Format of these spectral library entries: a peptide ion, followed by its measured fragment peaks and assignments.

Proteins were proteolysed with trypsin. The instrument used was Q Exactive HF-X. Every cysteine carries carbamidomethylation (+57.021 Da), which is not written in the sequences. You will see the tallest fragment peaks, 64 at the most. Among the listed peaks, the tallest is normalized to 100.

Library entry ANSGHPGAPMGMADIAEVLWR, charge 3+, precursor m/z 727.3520
1) 104.053 24 = M immonium
2) 110.071 10 = H immonium
3) 120.080 11
4) 129.101 7
5) 133.085 5
6) 136.075 19
7) 147.045 20
8) 147.111 7
9) 159.076 8
10) 159.091 9 = W immonium
11) 161.073 6 = int. MG-28
12) 171.111 4
13) 175.118 25 = y1
14) 185.164 4
15) 186.086 8 = b2
16) 189.068 8 = int. MG
17) 191.072 6
18) 201.086 5 = int. AE
19) 201.122 15 = int. DI-28
20) 226.117 4 = int. PGA
21) 229.117 6 = int. DI
22) 260.104 6 = int. GMA
23) 299.060 5
24) 300.156 7 = int. ADI
25) 301.059 4
26) 303.146 5
27) 340.149 6
28) 344.171 8 = y2-17
29) 361.198 17 = y2
30) 375.130 8 = int. GMAD
31) 429.195 5 = int. DIAE
32) 439.203 5 = a5
33) 467.197 17 = b5
34) 471.219 7
35) 474.281 18 = y3
36) 480.707 5 = b11-17^2
37) 489.211 8 = b11^2
38) 508.227 5
39) 511.231 5 = int. PGAPMG
40) 516.733 10
41) 528.248 9
42) 554.733 6 = b12^2
43) 555.226 5
44) 573.347 33 = y4
45) 603.221 15 = int. PMGMAD
46) 621.263 6 = b7
47) 647.766 9 = b14^2
48) 684.383 5 = y5-18
49) 692.308 33 = b8
50) 702.387 52 = y5
51) 709.324 5
52) 709.455 8
53) 730.332 5
54) 773.427 100 = y6
55) 886.509 27 = y7
56) 920.391 12 = b10
57) 960.375 5
58) 977.418 35 = b11
59) 1001.535 32 = y8
60) 1072.573 24 = y9
61) 1108.450 9 = b12
62) 1110.423 7
63) 1260.620 9 = y11
64) 1294.513 15 = b14
Posterior probability: 0.99